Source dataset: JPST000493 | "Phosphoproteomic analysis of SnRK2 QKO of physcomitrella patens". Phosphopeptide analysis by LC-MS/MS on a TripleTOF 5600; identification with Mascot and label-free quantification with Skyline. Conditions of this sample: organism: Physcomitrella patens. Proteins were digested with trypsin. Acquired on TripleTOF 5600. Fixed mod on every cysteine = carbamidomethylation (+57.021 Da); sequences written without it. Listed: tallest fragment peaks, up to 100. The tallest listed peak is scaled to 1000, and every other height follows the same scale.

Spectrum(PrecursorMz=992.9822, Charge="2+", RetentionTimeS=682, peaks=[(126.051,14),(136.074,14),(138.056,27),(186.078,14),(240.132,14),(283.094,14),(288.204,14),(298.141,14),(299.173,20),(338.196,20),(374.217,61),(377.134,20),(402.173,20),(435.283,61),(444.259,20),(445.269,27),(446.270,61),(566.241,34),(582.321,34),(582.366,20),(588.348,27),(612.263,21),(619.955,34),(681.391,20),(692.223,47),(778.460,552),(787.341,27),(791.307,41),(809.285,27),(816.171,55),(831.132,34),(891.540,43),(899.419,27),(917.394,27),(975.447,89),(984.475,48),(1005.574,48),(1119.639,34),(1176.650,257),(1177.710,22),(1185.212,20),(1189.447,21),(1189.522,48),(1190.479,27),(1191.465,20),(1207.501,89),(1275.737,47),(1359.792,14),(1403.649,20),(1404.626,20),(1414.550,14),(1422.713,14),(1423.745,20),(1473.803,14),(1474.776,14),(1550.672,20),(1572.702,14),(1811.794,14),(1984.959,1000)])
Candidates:
1. EGNFDM(ox)VGNNIPVFFIR	confident, 99%
Modifications: oxidation on M6
Elemental formula: C90H133N23O26S
Precursor error: -0.7 ppm
Share of listed intensity explained: 66%
Cleavages seen: 9 of 16
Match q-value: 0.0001
Residues whose order the peaks leave open: E1-M6, P12-V13, I16-R17
Peak labels: 288.204 (y2+); 778.460 (y6+); 891.540 (y7+); 1005.574 (y8+); 1119.639 (y9+); 1176.650 (y10+); 1275.737 (y11+); 1207.501 (b11+); 1403.649 (b13+); 1550.672 (b14+); 692.223 (b6-H2O+); 791.307 (b7-H2O+); 1190.479 (b11-NH3+); 984.475 (prec-NH3++); 1984.959 (prec+)